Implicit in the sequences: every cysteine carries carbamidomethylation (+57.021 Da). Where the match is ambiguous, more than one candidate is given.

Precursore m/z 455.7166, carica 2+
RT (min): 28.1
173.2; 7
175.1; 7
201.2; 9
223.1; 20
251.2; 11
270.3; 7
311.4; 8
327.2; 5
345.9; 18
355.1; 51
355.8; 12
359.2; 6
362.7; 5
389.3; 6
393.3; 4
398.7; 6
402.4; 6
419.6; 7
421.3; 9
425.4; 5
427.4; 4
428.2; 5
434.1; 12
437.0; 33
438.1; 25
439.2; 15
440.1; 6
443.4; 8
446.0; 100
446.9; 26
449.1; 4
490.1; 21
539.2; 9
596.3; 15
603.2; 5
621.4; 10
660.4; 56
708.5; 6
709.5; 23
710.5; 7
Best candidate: SYGIDEAR, 95%
Mods: none
Calculated mass: 909.4192 Da
Precursor mass error: -0.6 ppm
Intensity explained: 22%
Bond coverage: 4 of 7
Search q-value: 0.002
Peak assignments:
173.2; 7 ?
175.1; 7 y1
201.2; 9 ?
223.1; 20 a2
251.2; 11 b2
270.3; 7 ?
311.4; 8 ?
327.2; 5 ?
345.9; 18 ?
355.1; 51 ?
355.8; 12 ?
359.2; 6 ?
362.7; 5 ?
389.3; 6 ?
393.3; 4 a4
398.7; 6 ?
402.4; 6 ?
419.6; 7 ?
421.3; 9 b4
425.4; 5 ?
427.4; 4 ?
428.2; 5 ?
434.1; 12 ?
437.0; 33 ?
438.1; 25 ?
439.2; 15 ?
440.1; 6 ?
443.4; 8 ?
446.0; 100 ?
446.9; 26 ?
449.1; 4 ?
490.1; 21 y4
539.2; 9 ?
596.3; 15 ?
603.2; 5 y5
621.4; 10 ?
660.4; 56 y6
708.5; 6 ?
709.5; 23 ?
710.5; 7 ?

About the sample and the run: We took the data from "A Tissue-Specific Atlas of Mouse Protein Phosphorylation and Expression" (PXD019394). Source organism: Mus musculus. Experimental condition: run type: fraction series; material: brain; extract: whole proteome, in-gel tryptic digest; fraction: 4. The peptides come from proteins digested with trypsin. Setup: LTQ Orbitrap, CID. The fragment scans are low resolution (about ±0.5 m/z).